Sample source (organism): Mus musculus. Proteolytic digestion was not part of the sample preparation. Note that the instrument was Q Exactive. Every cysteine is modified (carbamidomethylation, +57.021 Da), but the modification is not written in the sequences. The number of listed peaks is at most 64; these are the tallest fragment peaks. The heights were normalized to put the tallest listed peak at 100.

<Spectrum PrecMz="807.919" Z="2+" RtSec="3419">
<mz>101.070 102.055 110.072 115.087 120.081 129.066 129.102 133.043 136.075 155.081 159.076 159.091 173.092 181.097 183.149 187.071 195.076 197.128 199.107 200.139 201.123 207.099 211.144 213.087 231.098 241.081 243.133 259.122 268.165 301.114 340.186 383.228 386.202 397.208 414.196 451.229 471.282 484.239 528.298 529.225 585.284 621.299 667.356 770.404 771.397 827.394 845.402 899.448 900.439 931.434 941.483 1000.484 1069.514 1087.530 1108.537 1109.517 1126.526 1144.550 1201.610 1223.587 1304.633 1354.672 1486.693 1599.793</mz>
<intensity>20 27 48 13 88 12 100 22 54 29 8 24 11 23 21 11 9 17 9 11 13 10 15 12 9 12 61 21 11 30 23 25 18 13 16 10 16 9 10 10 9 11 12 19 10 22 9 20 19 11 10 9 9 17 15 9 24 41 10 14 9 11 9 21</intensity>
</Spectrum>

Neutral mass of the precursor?
Subtract 1.00728 from the m/z and multiply the result by 2: 1613.823 Da.

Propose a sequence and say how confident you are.
ADNIDKIETSGPLEL
Probability: 90%

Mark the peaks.
| m/z | ion |
|---|---|
| 102.055 | Imm-E |
| 159.076 | a2 |
| 187.071 | b2 |
| 243.133 | y2-H2O |
| 268.165 | int(GPL) |
| 301.114 | b3 |
| 340.186 | int(PLE) |
| 386.202 | a4 |
| 397.208 | int(GPLE) |
| 414.196 | b4 |
| 471.282 | y4 |
| 528.298 | y5 |
| 529.225 | b5 |
| 621.299 | b12++ |
| 770.404 | b7 |
| 899.448 | b8 |
| 1000.484 | b9 |
| 1069.514 | b10-H2O |
| 1087.530 | b10 |
| 1126.526 | b11-H2O |
| 1144.550 | b11 |
| 1201.610 | y11 |
| 1223.587 | b12-H2O |
| 1354.672 | b13 |

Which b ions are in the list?
b2, b3, b4, b5, b7, b8, b9, b10, b11, b12 and b13.

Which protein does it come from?
Odorant-binding protein 1b (Obp1b, A2AEP0), residues 36 to 50; number of other genes with the same peptide: 1.

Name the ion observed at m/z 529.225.
At m/z 529.225 the ion is b5, which denotes the first 5 residues (ADNID), charge 1+.